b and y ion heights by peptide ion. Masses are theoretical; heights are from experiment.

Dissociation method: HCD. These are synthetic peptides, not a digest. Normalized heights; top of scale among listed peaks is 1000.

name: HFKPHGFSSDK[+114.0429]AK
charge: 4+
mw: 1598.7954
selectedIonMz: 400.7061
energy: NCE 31
Mass|rel_int|Ion
147.113|670|y1
218.150|1000|y2
285.135|750|b2
324.174|720|b5^2
352.685|220|b6^2
413.230|130|b3
426.219|800|b7^2
460.288|380|y3
469.735|790|b8^2
510.282|200|b4
513.251|410|b9^2
570.765|490|b10^2
575.315|220|y4
896.447|270|y7

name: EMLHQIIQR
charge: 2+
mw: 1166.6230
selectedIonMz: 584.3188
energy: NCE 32
Mass|rel_int|Ion
175.119|220|y1
261.090|350|b2
303.178|160|y2
374.174|10|b3
397.735|1000|y6^2
416.262|290|y3
454.277|340|y7^2
511.233|130|b4
519.797|150|y8^2
529.346|460|y4
639.292|110|b5
657.404|1000|y5
752.376|70|b6
794.463|650|y6
865.460|30|b7
907.547|230|y7
993.519|20|b8

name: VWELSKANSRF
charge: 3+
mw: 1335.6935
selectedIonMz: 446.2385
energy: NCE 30
Mass|rel_int|Ion
166.086|432|y1
286.155|263|b2
322.187|32|y2
361.701|200|y6^2
405.217|526|y7^2
409.219|116|y3
415.198|32|b3
461.759|526|y8^2
508.264|95|b9^2
523.262|379|y4
526.280|1000|y9^2
594.299|1000|y5
619.320|874|y10^2
722.394|263|y6
809.426|579|y7
922.510|221|y8
1051.553|53|y9

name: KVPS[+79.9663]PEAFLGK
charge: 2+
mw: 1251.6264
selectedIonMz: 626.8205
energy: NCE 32
Mass|rel_int|Ion
147.113|152|y1
204.134|239|y2
228.171|185|b2
317.218|120|y3
381.213|54|y7^2
513.239|1000|y9^2
535.324|130|y5
562.773|33|y10^2
664.366|54|y6
761.419|500|y7
789.354|22|b7
936.423|43|b8
1025.470|294|y9
1049.507|22|b9

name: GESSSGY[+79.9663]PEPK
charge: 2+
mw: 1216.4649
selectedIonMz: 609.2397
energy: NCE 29
Mass|rel_int|Ion
147.113|30|y1
187.071|720|b2
244.166|460|y2
274.103|240|b3
361.135|20|b4
385.660|30|y6^2
429.176|290|y7^2
448.167|30|b5
470.261|630|y4
472.692|150|y8^2
516.208|210|y9^2
713.291|140|y5
748.219|40|b7
770.312|750|y6
857.344|1000|y7
944.376|610|y8
974.314|30|b9
1031.408|750|y9

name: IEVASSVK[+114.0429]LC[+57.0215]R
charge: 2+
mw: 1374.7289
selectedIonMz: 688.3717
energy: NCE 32
Mass|rel_int|Ion
175.119|130|y1
243.134|1000|b2
335.150|130|y2
342.202|240|b3
395.224|40|y5^2
413.239|40|b4
448.234|150|y3
482.256|130|y7^2
517.774|70|y8^2
567.308|80|y9^2
631.830|40|y10^2
690.372|350|y4
789.440|190|y5
876.472|350|y6
963.504|800|y7
1034.541|980|y8
1133.609|550|y9
1262.652|120|y10

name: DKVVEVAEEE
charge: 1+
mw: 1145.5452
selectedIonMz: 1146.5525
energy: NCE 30
Mass|rel_int|Ion
148.060|110|y1
244.129|430|b2
277.103|120|y2
343.198|580|b3
442.266|560|b4
571.309|900|b5
670.377|1000|b6
741.414|520|b7
870.457|530|b8
999.499|380|b9

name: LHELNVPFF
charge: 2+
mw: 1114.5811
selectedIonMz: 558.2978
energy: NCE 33
Mass|rel_int|Ion
166.086|380|y1
251.150|130|b2
304.164|20|b5^2
313.155|210|y2
353.698|30|b6^2
380.193|180|b3
410.207|310|y3
493.277|60|b4
607.320|360|b5
706.388|1000|b6
803.441|30|b7
950.509|60|b8

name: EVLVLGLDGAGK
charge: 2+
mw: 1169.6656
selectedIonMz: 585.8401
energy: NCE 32
Mass|rel_int|Ion
147.113|30|y1
204.134|110|y2
229.118|660|b2
275.171|70|y3
332.193|320|y4
342.202|530|b3
365.708|20|y8^2
441.271|150|b4
447.220|360|y5
554.355|10|b5
560.304|120|y6
611.376|10|b6
617.325|970|y7
730.409|1000|y8
829.478|340|y9
942.562|250|y10

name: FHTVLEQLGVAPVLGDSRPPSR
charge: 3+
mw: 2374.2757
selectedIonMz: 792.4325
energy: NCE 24
Mass|rel_int|Ion
285.135|623|b2
350.198|164|y6^2
386.182|131|b3
456.257|33|y4
485.251|82|b4
590.825|98|y11^2
598.335|98|b5
626.344|82|y12^2
675.878|66|y13^2
699.390|33|y6
704.389|459|y14^2
727.377|98|b6
760.931|180|y15^2
824.960|229|y16^2
855.436|115|b7
889.481|312|y17^2
946.023|541|y18^2
968.520|148|b8
995.558|410|y19^2
1046.081|1000|y20^2
1124.610|33|b10
1195.647|49|b11